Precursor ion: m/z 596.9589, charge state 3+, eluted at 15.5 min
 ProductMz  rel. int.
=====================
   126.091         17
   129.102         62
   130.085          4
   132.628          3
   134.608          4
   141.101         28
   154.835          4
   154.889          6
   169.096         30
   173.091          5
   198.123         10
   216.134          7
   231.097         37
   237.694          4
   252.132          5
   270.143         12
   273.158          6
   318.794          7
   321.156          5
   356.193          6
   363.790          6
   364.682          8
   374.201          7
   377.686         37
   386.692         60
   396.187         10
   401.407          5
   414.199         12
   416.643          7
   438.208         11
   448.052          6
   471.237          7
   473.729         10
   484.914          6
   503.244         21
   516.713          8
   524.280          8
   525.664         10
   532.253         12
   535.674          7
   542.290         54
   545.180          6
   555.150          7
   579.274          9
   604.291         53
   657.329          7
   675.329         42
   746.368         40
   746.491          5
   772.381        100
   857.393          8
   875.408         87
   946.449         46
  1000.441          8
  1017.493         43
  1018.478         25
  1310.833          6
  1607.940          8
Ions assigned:
* 231.10 = y2
* 503.24 = y5
* 604.29 = y6
* 772.38 = y8
* 386.69 = y8++
* 675.33 = b7
* 746.37 = b8
* 875.41 = b9
* 438.21 = b9++
* 946.45 = b10
* 473.73 = b10++
* 1017.49 = b11
* 377.69 = y8-H2O++
* 169.10 = b2-NH3
* 364.68 = b8-H2O++
* 857.39 = b9-H2O
* 173.09 = int(TA)
* 198.12 = int(SK-H2O)
* 216.13 = int(SK)
* 252.13 = int(PAT-H2O)
* 270.14 = int(PAT)
* 273.16 = int(GSK)
* 374.20 = int(TGSK)
* 414.20 = int(PATGS)
* 542.29 = int(PATGSK)
Peptide candidates:
1) KGEGTTTAEAAPATGSKPD (0.90)
Molecular formula: C73H121N21O31; Calculated mass: 1787.8537 Da; Bonds covered: 8 of 18; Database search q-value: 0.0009; Protein: Neuromodulin (GAP43, P17677); Organism: Homo sapiens; Specificity: one end was not made by the enzyme

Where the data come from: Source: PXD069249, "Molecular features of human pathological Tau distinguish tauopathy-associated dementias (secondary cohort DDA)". Organism(s): Homo sapiens. Sample details: material: brain tissue, Brodmann area 39; extract: sarkosyl-insoluble fraction; clinical group: corticobasal degeneration. Protease: trypsin. Fragment spectra were generated by HCD and measured on Q Exactive HF.